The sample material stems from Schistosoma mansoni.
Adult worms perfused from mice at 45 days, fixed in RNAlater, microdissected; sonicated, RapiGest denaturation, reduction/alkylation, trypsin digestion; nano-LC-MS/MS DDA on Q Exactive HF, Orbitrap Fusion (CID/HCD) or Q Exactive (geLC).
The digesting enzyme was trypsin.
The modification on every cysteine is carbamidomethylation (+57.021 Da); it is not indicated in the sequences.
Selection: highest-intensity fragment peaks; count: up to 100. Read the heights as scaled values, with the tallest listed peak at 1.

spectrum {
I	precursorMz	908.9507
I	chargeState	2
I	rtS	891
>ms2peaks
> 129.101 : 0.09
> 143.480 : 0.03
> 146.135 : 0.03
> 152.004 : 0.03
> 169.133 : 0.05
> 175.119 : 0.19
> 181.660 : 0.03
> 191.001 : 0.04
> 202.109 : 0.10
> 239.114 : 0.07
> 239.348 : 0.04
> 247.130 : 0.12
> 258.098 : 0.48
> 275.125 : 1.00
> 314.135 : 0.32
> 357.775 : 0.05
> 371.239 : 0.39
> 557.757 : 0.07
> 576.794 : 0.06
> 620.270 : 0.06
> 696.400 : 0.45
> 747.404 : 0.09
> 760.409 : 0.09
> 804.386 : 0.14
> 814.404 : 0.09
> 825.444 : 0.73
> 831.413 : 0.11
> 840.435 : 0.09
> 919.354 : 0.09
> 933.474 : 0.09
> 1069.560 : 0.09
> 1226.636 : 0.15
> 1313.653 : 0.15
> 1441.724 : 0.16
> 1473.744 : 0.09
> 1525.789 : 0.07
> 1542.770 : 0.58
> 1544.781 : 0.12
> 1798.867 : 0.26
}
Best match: HHTQSGTKDEPVEPVR
How sure: very high, 99%
Modifications: none; Error: +0.3 ppm; Taxon: Schistosoma mansoni
Interpreted peaks: y1+ = 175.119 | y3+ = 371.239 | y6+ = 696.400 | y7+ = 825.444 | y11+ = 1226.636 | y12+ = 1313.653 | y13+ = 1441.724 | y14+ = 1542.770 | b2+ = 275.125 | y10-NH3++ = 576.794 | y15-H2O++ = 831.413 | a2+ = 247.130 | int. HT = 239.114